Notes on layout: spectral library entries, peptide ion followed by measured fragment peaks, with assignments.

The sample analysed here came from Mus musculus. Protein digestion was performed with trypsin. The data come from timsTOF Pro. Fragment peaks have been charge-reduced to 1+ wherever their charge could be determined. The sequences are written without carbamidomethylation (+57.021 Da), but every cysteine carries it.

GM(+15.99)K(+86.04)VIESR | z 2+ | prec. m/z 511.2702
355.196 (rel. 10) <b(3)-CH4SO>
391.195 (rel. 97) <y(3)>
400.235 (rel. 16) <y(6)-H2O++>
419.196 (rel. 123) <b(3)>
425.228 (rel. 14)
447.764 (rel. 10)
451.267 (rel. 16)
470.764 (rel. 12)
474.262 (rel. 12)
490.267 (rel. 18) <a(4)>
502.268 (rel. 35) <parent-H2O++>
504.278 (rel. 275) <y(4)>
518.266 (rel. 149) <b(4)>
589.351 (rel. 11)
603.346 (rel. 381) <y(5)>
613.333 (rel. 18) <b(5)-H2O>
631.349 (rel. 64) <b(5)>
749.388 (rel. 35)
760.391 (rel. 25) <b(6)>
799.467 (rel. 27) <y(6)-H2O>
817.478 (rel. 533) <y(6)>
846.439 (rel. 386)
923.505 (rel. 25)
934.490 (rel. 13)
957.538 (rel. 173)
964.518 (rel. 42) <y(7)>
1002.502 (rel. 100)
1021.535 (rel. 999) <parent>
Confidence: highly likely, 90%